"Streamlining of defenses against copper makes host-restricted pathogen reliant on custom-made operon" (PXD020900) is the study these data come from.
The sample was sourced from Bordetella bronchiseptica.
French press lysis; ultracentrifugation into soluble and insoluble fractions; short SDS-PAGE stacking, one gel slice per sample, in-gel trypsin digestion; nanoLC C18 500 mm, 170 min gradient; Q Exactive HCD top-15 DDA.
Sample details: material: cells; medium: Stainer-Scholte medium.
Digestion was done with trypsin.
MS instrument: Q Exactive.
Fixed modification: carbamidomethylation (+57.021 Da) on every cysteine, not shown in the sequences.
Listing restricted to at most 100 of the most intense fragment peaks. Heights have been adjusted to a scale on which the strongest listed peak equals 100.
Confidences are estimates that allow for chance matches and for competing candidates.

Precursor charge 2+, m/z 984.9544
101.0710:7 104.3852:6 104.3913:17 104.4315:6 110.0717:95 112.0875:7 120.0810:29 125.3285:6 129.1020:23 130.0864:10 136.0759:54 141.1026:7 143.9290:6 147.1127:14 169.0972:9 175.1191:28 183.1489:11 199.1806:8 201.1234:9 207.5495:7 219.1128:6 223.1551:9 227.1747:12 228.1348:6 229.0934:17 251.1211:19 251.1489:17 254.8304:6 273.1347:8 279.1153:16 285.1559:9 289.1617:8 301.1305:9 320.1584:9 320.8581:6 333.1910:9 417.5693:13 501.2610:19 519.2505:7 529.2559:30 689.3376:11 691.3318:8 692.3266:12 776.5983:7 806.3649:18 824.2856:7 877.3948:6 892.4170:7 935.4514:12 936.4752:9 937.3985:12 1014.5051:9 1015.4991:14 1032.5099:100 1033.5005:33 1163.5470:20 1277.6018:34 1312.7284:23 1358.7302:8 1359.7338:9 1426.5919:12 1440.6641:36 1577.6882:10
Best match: FMLHYNMPPFATGETGR
Certainty: 99%
Modified residues: none; Calculated mass: 1967.9022 Da; Precursor mass error: -4.0 ppm; Bonds covered: 11 of 16; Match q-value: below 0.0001
Fragment annotation:
110.07 imm H
112.09 imm R-NH3
120.08 imm F
136.08 imm Y
175.12 y1+
219.11 FA internal
223.16 LH-CO internal
251.12 a2+
251.15 LH internal
273.13 HY-CO internal
279.12 b2+
301.13 HY internal
320.16 FAT internal
333.19 y3+
501.26 a4+
519.25 y5+
529.26 b4+
691.33 y7+
692.33 b5+
806.36 b6+
935.45 y9+
937.40 b7+
1014.51 y10-H2O+
1015.50 y10-NH3+
1032.51 y10+
1163.55 y11+
1277.60 y12+
1440.66 y13+
1577.69 y14+